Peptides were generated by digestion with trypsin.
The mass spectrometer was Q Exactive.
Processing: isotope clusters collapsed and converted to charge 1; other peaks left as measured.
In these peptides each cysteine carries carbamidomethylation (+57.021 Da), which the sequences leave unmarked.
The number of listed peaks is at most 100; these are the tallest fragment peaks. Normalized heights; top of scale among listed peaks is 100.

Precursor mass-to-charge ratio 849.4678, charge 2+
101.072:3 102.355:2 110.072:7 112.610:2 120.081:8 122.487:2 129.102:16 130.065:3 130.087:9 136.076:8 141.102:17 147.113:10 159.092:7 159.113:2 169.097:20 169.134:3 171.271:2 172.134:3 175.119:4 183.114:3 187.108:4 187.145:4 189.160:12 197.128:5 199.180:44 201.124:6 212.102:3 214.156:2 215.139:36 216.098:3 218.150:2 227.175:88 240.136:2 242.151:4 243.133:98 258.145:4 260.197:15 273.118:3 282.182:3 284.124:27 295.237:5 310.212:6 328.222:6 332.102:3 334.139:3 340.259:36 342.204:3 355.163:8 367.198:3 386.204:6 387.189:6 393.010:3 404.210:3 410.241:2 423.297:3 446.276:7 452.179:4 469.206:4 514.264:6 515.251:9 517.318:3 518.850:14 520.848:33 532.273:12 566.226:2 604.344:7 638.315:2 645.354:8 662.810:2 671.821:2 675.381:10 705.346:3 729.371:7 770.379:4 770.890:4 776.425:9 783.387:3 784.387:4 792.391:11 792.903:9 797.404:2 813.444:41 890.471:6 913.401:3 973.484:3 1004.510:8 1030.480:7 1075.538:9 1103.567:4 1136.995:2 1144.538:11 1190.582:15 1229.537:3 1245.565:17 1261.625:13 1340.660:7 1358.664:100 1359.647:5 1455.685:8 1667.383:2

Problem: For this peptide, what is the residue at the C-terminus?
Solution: That is lysine (K).

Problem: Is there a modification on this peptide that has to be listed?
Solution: No reportable modification.

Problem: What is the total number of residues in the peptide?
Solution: The peptide has 15 residues.

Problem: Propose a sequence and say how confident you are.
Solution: LLLLTNGCPALQQEK
Reliability: 99%

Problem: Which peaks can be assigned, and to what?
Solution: 101.072 [immonium Q], 129.102 [y_1-H2O], 130.087 [y_1-NH3], 141.102 [int(PA-CO)], 147.113 [y_1], 169.097 [int(PA)], 187.145 [int(LT-CO)], 197.128 [int(LT-H2O)], 199.180 [a_2], 214.156 [int(LQ-CO)], 215.139 [int(LT)], 216.098 [int(TN)], 227.175 [b_2], 242.151 [int(LQ)], 258.145 [y_2-H2O], 273.118 [int(TNG)], 282.182 [int(PAL)], 310.212 [int(LLT-H2O)], 328.222 [int(LLT)], 332.102 [int(NGC)], 340.259 [b_3], 386.204 [y_3-H2O], 387.189 [y_3-NH3], 404.210 [y_3], 410.241 [int(PALQ)], 514.264 [y_4-H2O], 515.251 [y_4-NH3], 532.273 [y_4], 645.354 [y_5], 813.444 [y_7], 973.484 [y_8], 1030.480 [y_9], 1144.538 [y_10], 1245.565 [y_11], 1340.660 [y_12-H2O], 1358.664 [y_12]

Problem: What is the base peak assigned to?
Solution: The m/z 1358.664 peak is y_12, meaning the last 12 residues (LTNGCPALQQEK), charge 1+.

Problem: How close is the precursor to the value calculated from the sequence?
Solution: By calculation the m/z is 849.4664, which means an error of +1.7 ppm.

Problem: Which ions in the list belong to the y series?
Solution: y1, y3, y4, y5, y7, y8, y9, y10, y11 and y12.